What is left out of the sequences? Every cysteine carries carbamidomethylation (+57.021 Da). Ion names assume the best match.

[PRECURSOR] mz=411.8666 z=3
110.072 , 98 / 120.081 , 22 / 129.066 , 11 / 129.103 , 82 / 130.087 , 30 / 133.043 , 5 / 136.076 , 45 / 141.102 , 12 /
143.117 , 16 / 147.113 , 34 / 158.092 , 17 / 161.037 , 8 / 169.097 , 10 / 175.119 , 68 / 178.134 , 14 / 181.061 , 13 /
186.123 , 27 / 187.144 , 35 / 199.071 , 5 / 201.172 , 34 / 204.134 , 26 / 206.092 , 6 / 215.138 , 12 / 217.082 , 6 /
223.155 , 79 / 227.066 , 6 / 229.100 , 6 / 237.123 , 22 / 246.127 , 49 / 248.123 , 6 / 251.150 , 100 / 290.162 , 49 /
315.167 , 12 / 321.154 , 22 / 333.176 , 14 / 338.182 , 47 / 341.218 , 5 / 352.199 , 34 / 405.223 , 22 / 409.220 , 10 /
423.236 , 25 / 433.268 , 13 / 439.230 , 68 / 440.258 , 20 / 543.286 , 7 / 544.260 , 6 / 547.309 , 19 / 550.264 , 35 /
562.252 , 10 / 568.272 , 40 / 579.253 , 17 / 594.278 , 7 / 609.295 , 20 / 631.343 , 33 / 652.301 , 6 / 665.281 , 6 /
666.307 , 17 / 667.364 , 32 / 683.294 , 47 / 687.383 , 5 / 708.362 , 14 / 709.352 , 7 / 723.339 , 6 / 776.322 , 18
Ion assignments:
- 175.119: y1
- 338.182: y2
- 439.230: y3
- 568.272: y4
- 683.294: y5
- 251.150: b2
- 352.199: b3
- 423.236: b4
- 158.092: y1-NH3
- 321.154: y2-NH3
- 550.264: y4-H2O
- 405.223: b4-H2O
- 223.155: a2
- 187.144: internal IT-CO
- 215.138: internal IT
- 110.072: H immonium
- 136.076: Y immonium
Likeliest peptide: HITAQDETYR (prob. 0.99)
Mods: none | Bonds covered: 8 of 9 | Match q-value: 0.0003 | Stretches of unproven order: H1-I2

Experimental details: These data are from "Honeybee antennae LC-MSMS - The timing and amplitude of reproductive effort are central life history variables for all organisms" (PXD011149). The sample derives from Apis mellifera. Digest: trypsin. For these measurements the instrument was Q Exactive.